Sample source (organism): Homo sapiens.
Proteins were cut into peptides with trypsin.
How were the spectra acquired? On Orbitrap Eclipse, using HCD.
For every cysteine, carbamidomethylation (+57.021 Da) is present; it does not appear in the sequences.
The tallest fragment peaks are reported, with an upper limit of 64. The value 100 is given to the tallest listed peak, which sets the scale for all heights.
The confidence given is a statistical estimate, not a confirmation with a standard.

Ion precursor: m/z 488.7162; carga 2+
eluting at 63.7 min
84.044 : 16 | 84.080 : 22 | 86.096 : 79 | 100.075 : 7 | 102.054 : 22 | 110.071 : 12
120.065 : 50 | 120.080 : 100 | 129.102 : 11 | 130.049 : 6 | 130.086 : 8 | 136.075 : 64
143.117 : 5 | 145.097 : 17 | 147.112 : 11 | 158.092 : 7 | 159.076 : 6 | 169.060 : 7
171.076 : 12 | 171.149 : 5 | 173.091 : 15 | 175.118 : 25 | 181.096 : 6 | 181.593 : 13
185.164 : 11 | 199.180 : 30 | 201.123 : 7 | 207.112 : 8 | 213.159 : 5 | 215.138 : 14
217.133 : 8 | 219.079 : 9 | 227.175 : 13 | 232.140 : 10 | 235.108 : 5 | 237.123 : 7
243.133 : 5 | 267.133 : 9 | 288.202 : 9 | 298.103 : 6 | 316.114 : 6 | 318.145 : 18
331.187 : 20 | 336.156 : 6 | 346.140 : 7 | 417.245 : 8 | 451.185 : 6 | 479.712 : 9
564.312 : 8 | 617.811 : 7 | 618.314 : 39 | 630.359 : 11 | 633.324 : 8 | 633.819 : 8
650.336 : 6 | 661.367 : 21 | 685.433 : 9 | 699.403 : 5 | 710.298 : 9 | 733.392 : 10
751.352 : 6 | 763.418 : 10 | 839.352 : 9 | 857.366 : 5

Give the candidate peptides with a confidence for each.
#1 ATYATSDFT (95%)

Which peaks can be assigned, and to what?
102.054 (y1-H2O); 120.065 (y1); 120.080 (imm F); 136.075 (imm Y); 145.097 (a2); 173.091 (b2); 267.133 (y2); 318.145 (b3-H2O); 336.156 (b3); 451.185 (y4-H2O); 479.712 (prec-H2O²⁺); 710.298 (b7); 839.352 (b8-H2O); 857.366 (b8)

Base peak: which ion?
m/z: 120.080 | Ion: imm F | Description: the immonium ion of phenylalanine

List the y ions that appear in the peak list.
y1 and y2.

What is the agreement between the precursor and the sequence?
Referenced to the computed m/z of 488.7165, the error is -0.7 ppm.

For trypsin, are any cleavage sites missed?
It has none.